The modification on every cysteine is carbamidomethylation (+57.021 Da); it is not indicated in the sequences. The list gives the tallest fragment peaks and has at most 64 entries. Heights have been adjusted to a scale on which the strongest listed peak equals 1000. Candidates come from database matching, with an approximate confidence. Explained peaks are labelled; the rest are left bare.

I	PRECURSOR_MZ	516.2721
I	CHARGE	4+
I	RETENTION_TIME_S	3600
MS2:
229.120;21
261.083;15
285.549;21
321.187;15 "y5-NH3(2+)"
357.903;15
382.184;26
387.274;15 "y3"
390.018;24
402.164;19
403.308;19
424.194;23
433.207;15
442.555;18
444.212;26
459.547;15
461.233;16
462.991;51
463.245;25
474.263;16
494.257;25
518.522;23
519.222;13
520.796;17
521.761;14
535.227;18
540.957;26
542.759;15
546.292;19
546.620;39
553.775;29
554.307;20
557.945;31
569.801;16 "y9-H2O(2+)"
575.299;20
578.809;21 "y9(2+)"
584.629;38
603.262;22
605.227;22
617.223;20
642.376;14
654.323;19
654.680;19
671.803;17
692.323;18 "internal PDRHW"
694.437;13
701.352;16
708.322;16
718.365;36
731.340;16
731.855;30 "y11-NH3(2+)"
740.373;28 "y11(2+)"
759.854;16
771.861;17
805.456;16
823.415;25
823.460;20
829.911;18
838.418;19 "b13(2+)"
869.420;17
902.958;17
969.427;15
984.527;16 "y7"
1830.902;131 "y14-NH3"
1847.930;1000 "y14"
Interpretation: TIPDRHWATYYRDVLR
Confidence: good, 90%
Runners-up: n/a
Elemental formula: C94H140N28O25; Calculated monoisotopic mass: 2061.0544 Da; Precursor mass error: +2.3 ppm; Protein match: RagB/SusD domain protein (Fjoh_0404, A5FMX2); Organism: Flavobacterium johnsoniae; Residues the ladder does not order: T1-I2, P3-R5, H6-W7, A8-T9, Y10-D13, V14-R16

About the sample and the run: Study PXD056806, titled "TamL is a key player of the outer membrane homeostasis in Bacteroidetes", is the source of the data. The sample was prepared from Flavobacterium johnsoniae. Experimental condition: medium: CYE medium. Digestion of the proteins employed trypsin. Tandem mass spectra were obtained on timsTOF Pro.